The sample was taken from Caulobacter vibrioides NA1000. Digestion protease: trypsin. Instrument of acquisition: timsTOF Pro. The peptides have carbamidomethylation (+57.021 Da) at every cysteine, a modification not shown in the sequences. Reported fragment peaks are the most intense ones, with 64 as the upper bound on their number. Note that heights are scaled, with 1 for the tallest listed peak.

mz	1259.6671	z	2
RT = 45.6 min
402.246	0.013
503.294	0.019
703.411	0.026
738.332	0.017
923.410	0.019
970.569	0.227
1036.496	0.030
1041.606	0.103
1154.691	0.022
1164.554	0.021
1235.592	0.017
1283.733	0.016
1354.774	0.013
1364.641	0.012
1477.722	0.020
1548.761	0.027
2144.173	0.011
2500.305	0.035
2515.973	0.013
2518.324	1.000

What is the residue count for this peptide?
Its length is 25 residues.

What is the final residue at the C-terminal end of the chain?
Residue: arginine (R).

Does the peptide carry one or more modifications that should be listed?
The answer is no.

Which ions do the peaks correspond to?
402.246: y4, 503.294: y5, 703.411: y7, 970.569: y10, 1041.606: y11, 1154.691: y12, 1283.733: y13, 1354.774: y14, 2144.173: y21, 738.332: b7, 923.410: b9, 1036.496: b10, 1164.554: b11, 1235.592: b12, 1364.641: b13, 1477.722: b14, 1548.761: b15, 2518.324: precursor

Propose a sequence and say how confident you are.
TSADSLYGQLQAEIAPGLTVTGGLR
Estimated confidence: confident, 99%
Could also be: none found

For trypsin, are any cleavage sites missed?
None.

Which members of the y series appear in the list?
y4, y5, y7, y10, y11, y12, y13, y14 and y21.

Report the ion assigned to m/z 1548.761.
Assignment for m/z 1548.761: b15, i.e. the first 15 residues (TSADSLYGQLQAEIA), charge 1+.

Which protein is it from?
Vitamin B12 receptor (CCNA_01826, A0A0H3C7I0), residues 371 to 395.